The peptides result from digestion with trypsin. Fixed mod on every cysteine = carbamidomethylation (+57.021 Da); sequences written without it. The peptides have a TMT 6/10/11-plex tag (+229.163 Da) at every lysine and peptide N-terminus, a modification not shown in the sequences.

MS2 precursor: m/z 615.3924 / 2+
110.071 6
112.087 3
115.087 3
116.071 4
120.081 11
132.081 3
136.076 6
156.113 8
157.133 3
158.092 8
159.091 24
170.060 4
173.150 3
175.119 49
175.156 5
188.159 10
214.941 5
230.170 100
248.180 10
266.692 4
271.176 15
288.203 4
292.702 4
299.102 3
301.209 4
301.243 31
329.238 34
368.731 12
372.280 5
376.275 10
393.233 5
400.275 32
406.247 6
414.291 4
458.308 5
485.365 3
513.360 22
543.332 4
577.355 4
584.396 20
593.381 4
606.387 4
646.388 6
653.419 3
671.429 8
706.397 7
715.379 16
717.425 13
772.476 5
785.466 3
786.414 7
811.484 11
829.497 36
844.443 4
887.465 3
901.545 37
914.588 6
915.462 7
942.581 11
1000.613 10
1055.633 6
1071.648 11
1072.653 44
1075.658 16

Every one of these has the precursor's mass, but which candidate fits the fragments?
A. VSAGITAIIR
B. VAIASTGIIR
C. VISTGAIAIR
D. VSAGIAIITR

B. The counts of b and y ions that match are 6 for A, 14 for B, 5 for C and 3 for D.

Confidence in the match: very strong, 99%
What each peak is: imm R-NH3 = 112.087, y1-NH3 = 158.092, y1 = 175.119, cleaved tag = 230.170, y2-NH3 = 271.176, y2 = 288.203, a1 = 301.243, b1 = 329.238, a2 = 372.280, b2 = 400.275, y4 = 458.308, a3 = 485.365, b3 = 513.360, b4 = 584.396, prec-H2O²⁺ = 606.387, y6 = 646.388, b5-H2O = 653.419, b5 = 671.429, y7 = 717.425, b6 = 772.476, b7-H2O = 811.484, b7 = 829.497, y9 = 901.545, a8 = 914.588, b8 = 942.581